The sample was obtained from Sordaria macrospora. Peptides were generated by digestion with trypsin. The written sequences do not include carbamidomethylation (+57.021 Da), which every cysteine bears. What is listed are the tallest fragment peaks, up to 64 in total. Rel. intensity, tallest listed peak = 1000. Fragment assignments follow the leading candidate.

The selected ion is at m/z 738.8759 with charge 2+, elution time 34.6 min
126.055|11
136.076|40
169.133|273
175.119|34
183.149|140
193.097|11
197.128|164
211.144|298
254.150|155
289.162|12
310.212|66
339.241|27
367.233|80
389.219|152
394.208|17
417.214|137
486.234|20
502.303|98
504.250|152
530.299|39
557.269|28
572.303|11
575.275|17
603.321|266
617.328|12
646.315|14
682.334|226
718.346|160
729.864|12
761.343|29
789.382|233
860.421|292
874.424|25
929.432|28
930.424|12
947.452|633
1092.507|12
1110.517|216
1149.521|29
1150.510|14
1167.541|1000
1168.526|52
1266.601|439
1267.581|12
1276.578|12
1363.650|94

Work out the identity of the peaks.
y1 at 175.12, y2 at 289.16, y4 at 504.25, y5 at 603.32, y6 at 718.35, y7 at 789.38, y8 at 860.42, y9 at 947.45, y10 at 1110.52, y11 at 1167.54, y12 at 1266.60, y13 at 1363.65, y13++ at 682.33, b2 at 211.14, b3 at 310.21, b4 at 367.23, b5 at 530.30, b6 at 617.33, b9 at 874.42, y9-H2O at 929.43, y9-NH3 at 930.42, y10-H2O at 1092.51, y11-H2O at 1149.52, y11-NH3 at 1150.51, a2 at 183.15, a4 at 339.24, a5 at 502.30, precursor-H2O++ at 729.86, internal PV-CO at 169.13, internal PV at 197.13, internal PVG at 254.15, internal PVGY at 417.21, imm. Y at 136.08

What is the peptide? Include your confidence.
IPVGYSAADVSQNR
Confidence: 99%

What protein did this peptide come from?
1,3-beta-glucanosyltransferase (SMACR_03229, A0A8S8ZY83), residues 200 to 213.